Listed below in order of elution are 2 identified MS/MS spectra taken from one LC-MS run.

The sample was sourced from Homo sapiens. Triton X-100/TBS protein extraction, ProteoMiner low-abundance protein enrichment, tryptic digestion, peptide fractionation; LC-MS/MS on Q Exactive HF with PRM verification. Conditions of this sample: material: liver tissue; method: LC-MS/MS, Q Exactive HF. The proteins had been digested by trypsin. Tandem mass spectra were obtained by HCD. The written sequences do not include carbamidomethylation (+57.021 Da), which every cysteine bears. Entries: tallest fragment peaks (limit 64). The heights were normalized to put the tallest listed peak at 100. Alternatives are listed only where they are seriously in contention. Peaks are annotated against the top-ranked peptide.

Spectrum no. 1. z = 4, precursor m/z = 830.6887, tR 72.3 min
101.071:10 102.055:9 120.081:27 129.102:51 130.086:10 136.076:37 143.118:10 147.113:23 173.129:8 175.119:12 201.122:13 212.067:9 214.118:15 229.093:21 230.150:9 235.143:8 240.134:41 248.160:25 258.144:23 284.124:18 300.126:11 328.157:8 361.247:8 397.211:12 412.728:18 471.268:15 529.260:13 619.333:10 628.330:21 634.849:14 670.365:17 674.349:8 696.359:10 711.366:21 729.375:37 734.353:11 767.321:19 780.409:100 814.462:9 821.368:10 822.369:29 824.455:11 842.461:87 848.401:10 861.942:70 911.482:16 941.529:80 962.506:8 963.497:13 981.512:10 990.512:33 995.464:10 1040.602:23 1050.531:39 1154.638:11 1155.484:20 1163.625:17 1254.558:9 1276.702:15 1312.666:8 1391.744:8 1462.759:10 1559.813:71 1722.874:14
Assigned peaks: 102.055 is Imm-E; 129.102 is y1-H2O; 130.086 is y1-NH3; 136.076 is Imm-Y; 147.113 is y1; 173.129 is internal-VT-CO; 201.122 is internal-VT; 214.118 is internal-VN; 229.093 is internal-NN; 230.150 is a2; 240.134 is b2-H2O; 248.160 is y2; 258.144 is b2; 284.124 is internal-PAD; 361.247 is y3; 397.211 is b4-NH3; 412.728 is b8-H2O++; 471.268 is b9++; 529.260 is b5; 619.333 is y5; 628.330 is b6; 634.849 is b12++; 670.365 is b13++; 696.359 is y12++; 711.366 is b7-H2O; 729.375 is b7; 734.353 is y6; 780.409 is y14++; 814.462 is a8; 824.455 is b8-H2O; 842.461 is b8; 861.942 is y15++; 911.482 is y16++; 941.529 is b9; 963.497 is y8; 981.512 is y18-H2O++; 990.512 is y18++; 1040.602 is b10; 1050.531 is y9; 1154.638 is b11; 1163.625 is y10; 1276.702 is y11; 1462.759 is y13; 1559.813 is y14; 1722.874 is y15
What it could be:
* KEVGDVTIVVNNAGTVYPADLLSTKDEEITK isolated at M+1, probability 0.90

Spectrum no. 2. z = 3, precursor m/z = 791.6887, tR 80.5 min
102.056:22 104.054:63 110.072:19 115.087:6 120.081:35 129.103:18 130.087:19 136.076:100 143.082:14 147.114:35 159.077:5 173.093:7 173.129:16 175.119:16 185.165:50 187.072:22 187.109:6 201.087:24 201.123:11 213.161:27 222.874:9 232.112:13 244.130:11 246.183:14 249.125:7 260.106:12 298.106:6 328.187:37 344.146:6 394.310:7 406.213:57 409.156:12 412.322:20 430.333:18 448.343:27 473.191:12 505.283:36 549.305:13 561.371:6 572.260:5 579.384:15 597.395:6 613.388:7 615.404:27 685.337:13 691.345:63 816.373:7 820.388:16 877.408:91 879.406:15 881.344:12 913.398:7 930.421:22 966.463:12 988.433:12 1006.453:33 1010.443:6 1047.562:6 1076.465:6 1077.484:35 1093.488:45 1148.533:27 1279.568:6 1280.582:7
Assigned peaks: 102.056 is Imm-E; 104.054 is Imm-M; 115.087 is internal-AA-CO; 129.103 is y1-H2O; 130.087 is y1-NH3; 136.076 is Imm-Y; 143.082 is internal-AA; 147.114 is y1; 159.077 is internal-EG-CO; 173.093 is internal-AE-CO; 185.165 is a2; 187.072 is internal-EG; 201.087 is internal-AE; 213.161 is b2; 232.112 is internal-VC-CO; 246.183 is y2; 260.106 is internal-VC; 328.187 is b3; 344.146 is internal-DVE; 406.213 is y3; 409.156 is internal-MNY; 473.191 is internal-DVEE; 505.283 is y4; 685.337 is b6; 691.345 is y6; 816.373 is b7; 820.388 is y7; 877.408 is y8; 913.398 is b8-NH3; 930.421 is b8; 988.433 is y9-H2O; 1006.453 is y9; 1076.465 is b9-NH3; 1077.484 is y10; 1093.488 is b9; 1148.533 is y11; 1279.568 is y12; 1280.582 is y12 iso1
What it could be:
* LVDVEEMNYMAAEGEGEVCVK isolated at M+1, probability 0.90